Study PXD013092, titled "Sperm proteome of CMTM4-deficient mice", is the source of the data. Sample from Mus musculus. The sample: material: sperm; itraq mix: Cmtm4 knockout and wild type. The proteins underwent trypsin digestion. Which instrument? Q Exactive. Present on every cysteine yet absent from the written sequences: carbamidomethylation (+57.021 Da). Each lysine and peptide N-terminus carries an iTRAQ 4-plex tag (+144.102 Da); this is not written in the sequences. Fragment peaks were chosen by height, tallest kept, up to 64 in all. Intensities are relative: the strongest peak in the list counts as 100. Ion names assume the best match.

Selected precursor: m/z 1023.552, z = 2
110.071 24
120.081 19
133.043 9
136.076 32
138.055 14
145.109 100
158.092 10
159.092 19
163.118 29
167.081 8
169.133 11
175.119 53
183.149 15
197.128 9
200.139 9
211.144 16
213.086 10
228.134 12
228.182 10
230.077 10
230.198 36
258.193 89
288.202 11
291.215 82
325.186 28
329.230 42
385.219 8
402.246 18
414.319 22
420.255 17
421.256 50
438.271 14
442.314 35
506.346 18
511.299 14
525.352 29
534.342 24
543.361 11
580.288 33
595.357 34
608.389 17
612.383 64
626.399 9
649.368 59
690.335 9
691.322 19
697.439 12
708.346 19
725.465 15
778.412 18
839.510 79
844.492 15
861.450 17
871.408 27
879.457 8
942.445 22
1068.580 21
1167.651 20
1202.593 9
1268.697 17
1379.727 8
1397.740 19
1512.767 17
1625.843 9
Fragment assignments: y1 +R = 175.119, y2 +L = 288.202, y3 +N = 402.246, y5 +PL = 612.383, y6 +I = 725.465, y7 +N = 839.510, y9 +ND = 1068.580, y10 +V = 1167.651, y11 +T = 1268.697, y12 +E = 1397.740, y13 +D = 1512.767, y14 +I = 1625.843, b1 +L = 258.193, b2 +Y = 421.256, b3 +I = 534.342, b4 +D = 649.368, b5 +E = 778.412, b6 +T = 879.457, y1-NH3 = 158.092, y3-NH3 = 385.219, y5-NH3 = 595.357, y12-H2O = 1379.727, b6-H2O = 861.450, a1 = 230.198, a3 = 506.346, IP-CO internal = 183.149, NI-CO internal = 200.139, IP internal = 211.144, NI internal = 228.134, ND internal = 230.077, NIP internal = 325.186, NIPL internal = 438.271, imm(Y) = 136.076, tag ion = 145.109
Match: LYIDETVNDNIPLNLR
Match confidence: 0.99
Explained intensity: 61%
Bond coverage: 13 of 15
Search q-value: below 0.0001
Species: Mus musculus
Neutral mass: 2045.089 Da
Residues whose order the peaks leave open: N8-D9, P12-L13